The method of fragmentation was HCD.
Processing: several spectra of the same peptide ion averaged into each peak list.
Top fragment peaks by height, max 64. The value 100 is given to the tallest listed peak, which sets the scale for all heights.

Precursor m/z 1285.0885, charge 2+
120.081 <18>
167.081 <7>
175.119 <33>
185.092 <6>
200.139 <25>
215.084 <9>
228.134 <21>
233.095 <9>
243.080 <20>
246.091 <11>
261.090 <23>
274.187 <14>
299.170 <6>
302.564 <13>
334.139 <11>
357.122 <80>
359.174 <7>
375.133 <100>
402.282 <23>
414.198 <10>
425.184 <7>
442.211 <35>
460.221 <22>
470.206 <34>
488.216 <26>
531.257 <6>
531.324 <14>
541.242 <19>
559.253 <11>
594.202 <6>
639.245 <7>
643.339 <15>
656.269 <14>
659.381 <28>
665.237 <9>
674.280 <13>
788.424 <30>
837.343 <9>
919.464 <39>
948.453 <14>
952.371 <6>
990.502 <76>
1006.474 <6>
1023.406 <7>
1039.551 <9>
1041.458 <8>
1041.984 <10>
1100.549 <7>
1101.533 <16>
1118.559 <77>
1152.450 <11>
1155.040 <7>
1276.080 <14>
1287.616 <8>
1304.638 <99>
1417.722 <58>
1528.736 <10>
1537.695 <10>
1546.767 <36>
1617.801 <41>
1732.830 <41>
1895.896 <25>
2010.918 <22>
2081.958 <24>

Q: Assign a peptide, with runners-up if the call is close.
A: EMNIADYDAELWQAMEQEKVR
Estimated confidence: secure, 99%

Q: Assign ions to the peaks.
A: 375.133: b3 | 1304.638: y10 | 357.122: b3-H2O | 1118.559: y9 | 990.502: y8 | 1417.722: y11 | 1732.830: y14 | 1617.801: y13 | 919.464: y7 | 1546.767: y12 | 470.206: b4-H2O | 175.119: y1 | 788.424: y6 | 659.381: y5 | 488.216: b4 | 200.139: int(NI-CO) | 1895.896: y15 | 2081.958: y17 | 261.090: b2 | 402.282: y3 | 2010.918: y16 | 460.221: a4 | 228.134: int(NI) | 243.080: b2-H2O | 541.242: b5-H2O | 1101.533: y9-NH3 | 948.453: y15^2 | 274.187: y2 | 656.269: b6-H2O | 531.324: y4 | 1276.080: parent-H2O^2 | 674.280: b6 | 1152.450: b10 | 246.091: int(MN) | 559.253: b5 | 414.198: int(NIAD) | 837.343: b7 | 233.095: a2 | 1287.616: y10-NH3 | 1155.040: y19^2 | 1023.406: b9 | 359.174: int(MNI) | 1100.549: y9-H2O | 952.371: b8 | 299.170: int(NIA) | 531.257: a5